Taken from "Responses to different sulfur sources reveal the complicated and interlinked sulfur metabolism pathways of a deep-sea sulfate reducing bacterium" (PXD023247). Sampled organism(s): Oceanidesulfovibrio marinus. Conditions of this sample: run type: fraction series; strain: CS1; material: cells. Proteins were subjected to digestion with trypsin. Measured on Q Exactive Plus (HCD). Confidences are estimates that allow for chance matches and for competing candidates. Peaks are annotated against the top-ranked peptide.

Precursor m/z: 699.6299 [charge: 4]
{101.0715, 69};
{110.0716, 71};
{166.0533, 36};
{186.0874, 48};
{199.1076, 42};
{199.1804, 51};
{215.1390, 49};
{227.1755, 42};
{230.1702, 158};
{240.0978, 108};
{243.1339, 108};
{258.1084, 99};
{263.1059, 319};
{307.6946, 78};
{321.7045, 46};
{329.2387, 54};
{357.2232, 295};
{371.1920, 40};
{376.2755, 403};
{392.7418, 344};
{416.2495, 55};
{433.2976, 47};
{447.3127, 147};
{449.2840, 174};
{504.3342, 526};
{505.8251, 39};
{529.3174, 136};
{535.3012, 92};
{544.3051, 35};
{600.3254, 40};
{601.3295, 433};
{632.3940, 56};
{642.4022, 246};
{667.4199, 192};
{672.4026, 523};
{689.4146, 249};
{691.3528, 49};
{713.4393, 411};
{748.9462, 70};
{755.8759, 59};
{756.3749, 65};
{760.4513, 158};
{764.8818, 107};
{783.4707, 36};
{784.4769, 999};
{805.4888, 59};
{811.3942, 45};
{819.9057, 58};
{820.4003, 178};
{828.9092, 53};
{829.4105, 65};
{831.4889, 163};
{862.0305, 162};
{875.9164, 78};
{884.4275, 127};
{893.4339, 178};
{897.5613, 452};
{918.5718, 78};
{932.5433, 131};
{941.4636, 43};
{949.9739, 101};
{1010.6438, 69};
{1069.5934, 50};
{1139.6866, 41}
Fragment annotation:
376.28,y1+
447.31,y2+
504.33,y3+
632.39,y4+
689.41,y5+
760.45,y6+
831.49,y7+
416.25,y7++
932.54,y8+
1069.59,y9+
535.30,y9++
764.88,y13++
828.91,y14++
893.43,y15++
949.97,y16++
329.24,b1+
529.32,b3+
642.40,b4+
713.44,b5+
784.48,b6+
897.56,b7+
1010.64,b8+
1139.69,b9+
691.35,y12-H2O++
755.88,y13-H2O++
756.37,y13-NH3++
819.91,y14-H2O++
820.40,y14-NH3++
884.43,y15-H2O++
941.46,y16-NH3++
186.09,int(GQ)
199.18,int(LL-CO)
215.14,int(EL-CO)
227.18,int(LL)
240.10,int(EQ-H2O)
243.13,int(EL)
258.11,int(EQ)
371.19,int(LEQ)
101.07,imm Q
110.07,imm H
230.17,intact tag
829.41,y14++ iso1
Assignment: [+229.1629]-VAELAALLEQESNEHTAAGQGAK[+229.1629], probability 99%
PTMs: a TMT 6/10/11-plex tag on the N-terminus and a TMT 6/10/11-plex tag on K23 | Monoisotopic mass: 2794.4867 Da | Mass error: +1.4 ppm | Explained intensity: 67% | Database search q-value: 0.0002 | Protein's organism: Oceanidesulfovibrio marinus | Precursor neutral mass: 2794.490 Da | Stretches of unproven order: A2-E3, E11-E14